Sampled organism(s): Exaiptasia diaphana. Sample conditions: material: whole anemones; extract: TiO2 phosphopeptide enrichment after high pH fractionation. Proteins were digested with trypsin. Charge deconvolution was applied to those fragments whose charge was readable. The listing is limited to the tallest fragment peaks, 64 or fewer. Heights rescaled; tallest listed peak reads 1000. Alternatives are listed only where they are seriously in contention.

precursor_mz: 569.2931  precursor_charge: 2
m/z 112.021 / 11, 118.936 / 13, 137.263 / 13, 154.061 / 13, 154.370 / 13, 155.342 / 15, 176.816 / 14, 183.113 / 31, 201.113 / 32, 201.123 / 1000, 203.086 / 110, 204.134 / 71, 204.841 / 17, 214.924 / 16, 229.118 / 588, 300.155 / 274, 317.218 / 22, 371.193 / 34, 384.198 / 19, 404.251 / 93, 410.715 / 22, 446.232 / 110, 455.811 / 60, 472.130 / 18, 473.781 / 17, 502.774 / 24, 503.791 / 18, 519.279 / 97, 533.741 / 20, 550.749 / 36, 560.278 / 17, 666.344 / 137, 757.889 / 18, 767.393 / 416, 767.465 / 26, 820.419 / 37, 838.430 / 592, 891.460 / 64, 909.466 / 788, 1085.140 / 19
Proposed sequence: DLAATFDSLGK
Posterior probability: 99%
Other possibilities: none close
Modifications: none; Elemental formula: C50H80N12O18; Monoisotopic mass: 1136.5714 Da; Precursor error: +0.3 ppm; Backbone bonds with an ion: 8 of 10; Protein match: EF-hand domain-containing protein (A0A913WPM8); Taxon: Exaiptasia diaphana; Peptide ends: one end was not made by the enzyme; Residues the ladder does not order: D1-L2, G10-K11
Annotated peaks:
m/z 112.021 / 11 (n/a), 118.936 / 13 (n/a), 137.263 / 13 (n/a), 154.061 / 13 (n/a), 154.370 / 13 (n/a), 155.342 / 15 (n/a), 176.816 / 14 (n/a), 183.113 / 31 (n/a), 201.113 / 32 (n/a), 201.123 / 1000 (a2), 203.086 / 110 (n/a), 204.134 / 71 (y2), 204.841 / 17 (n/a), 214.924 / 16 (n/a), 229.118 / 588 (b2), 300.155 / 274 (b3), 317.218 / 22 (y3), 371.193 / 34 (b4), 384.198 / 19 (y7(2+)), 404.251 / 93 (y4), 410.715 / 22 (y8-H2O(2+)), 446.232 / 110 (y9-H2O(2+)), 455.811 / 60 (n/a), 472.130 / 18 (n/a), 473.781 / 17 (n/a), 502.774 / 24 (y10-H2O(2+)), 503.791 / 18 (n/a), 519.279 / 97 (y5), 533.741 / 20 (n/a), 550.749 / 36 (n/a), 560.278 / 17 (n/a), 666.344 / 137 (y6), 757.889 / 18 (n/a), 767.393 / 416 (y7), 767.465 / 26 (n/a), 820.419 / 37 (y8-H2O), 838.430 / 592 (y8), 891.460 / 64 (y9-H2O), 909.466 / 788 (y9), 1085.140 / 19 (n/a)